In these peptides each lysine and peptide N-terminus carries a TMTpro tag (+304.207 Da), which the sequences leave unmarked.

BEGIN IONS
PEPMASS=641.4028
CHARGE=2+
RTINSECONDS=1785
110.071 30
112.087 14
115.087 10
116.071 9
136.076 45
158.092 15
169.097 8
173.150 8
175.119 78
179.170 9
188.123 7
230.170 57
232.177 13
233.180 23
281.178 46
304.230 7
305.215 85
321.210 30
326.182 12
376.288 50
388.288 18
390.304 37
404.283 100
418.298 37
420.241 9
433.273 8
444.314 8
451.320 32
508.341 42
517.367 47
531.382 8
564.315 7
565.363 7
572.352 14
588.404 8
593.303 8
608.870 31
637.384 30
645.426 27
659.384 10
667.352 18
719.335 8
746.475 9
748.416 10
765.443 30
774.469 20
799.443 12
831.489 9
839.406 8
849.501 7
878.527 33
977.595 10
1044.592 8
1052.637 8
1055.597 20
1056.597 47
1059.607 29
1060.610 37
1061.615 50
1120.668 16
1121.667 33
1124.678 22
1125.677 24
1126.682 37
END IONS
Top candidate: IVAGEGK
ID confidence: near certain, 98%
Modified residues: only the fixed ones
Bonds covered: 6 of 6
Protein match: Calpain-11 (CAPN11, Q9UMQ6)
Neutral mass: 1280.791 Da
Order not fixed by the main ion series: none
Fragment matches:
ion	m/z
intact tag	305.215
a1	390.304
b1	418.298
y1	451.320
y2	508.341
b2	517.367
b3	588.404
y3	637.384
b4	645.426
a5	746.475
y5-NH3	748.416
y5	765.443
b5	774.469
b6	831.489

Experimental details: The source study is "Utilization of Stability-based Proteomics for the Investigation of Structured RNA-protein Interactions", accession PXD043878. The sample was sourced from Homo sapiens. Conditions of this sample: strain: LNCaP; material: nuclear lysate. Digestion was done with trypsin. Recorded with HCD fragmentation (instrument: Orbitrap Exploris 480).